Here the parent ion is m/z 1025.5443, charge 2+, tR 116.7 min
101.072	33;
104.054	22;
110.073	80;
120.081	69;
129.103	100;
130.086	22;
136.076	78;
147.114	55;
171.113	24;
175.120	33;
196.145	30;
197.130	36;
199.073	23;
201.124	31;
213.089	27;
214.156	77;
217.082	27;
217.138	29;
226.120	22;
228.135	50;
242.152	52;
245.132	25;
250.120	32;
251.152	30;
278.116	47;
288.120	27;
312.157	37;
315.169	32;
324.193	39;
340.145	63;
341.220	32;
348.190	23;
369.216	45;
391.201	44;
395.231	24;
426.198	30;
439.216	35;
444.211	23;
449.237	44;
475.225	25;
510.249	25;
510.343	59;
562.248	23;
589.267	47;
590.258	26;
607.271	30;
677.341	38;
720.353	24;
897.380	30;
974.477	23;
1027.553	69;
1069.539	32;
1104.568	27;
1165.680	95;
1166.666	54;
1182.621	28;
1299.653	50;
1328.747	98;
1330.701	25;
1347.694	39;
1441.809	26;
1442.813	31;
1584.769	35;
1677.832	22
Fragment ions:
- a1, 101.072
- y1-H2O, 129.103
- y1-NH3, 130.086
- imm Y, 136.076
- y1, 147.114
- a2, 214.156
- b2, 242.152
- internal SNL, 315.169
- b3-NH3, 324.193
- b3, 341.220
- y3, 348.190
- b4-NH3, 395.231
- y4, 449.237
- y6, 677.341
- y13-NH3, 1330.701
- y13, 1347.694
Plausible peptides:
1) QIVAQYGSVSNLIDITNSK	0.90
Mods: none | Monoisotopic mass: 2049.0742 Da | Mass error: -0.1 ppm | Matched intensity: 28% | Backbone bonds with an ion: 7 of 18 | Organism: Candida albicans | Neutral mass: 2049.074 Da | Order taken from the database: Q1-I2, A4-Y6, G7-I13, D14-I15, N17-S18
Another precursor seems to contribute: ESINYLYGGSLNNIHLLK, charge 2, m/z 1024.55; its peaks: b2 217.082, b4 444.211, y4 510.343, b5 607.271, y11 1165.680

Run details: The sample was obtained from Candida albicans. The sample: material: isolated mitochondria; extract: FASP trypsin digest. Proteins were proteolysed with trypsin. MS instrument: LTQ Orbitrap Elite | fragmentation: HCD.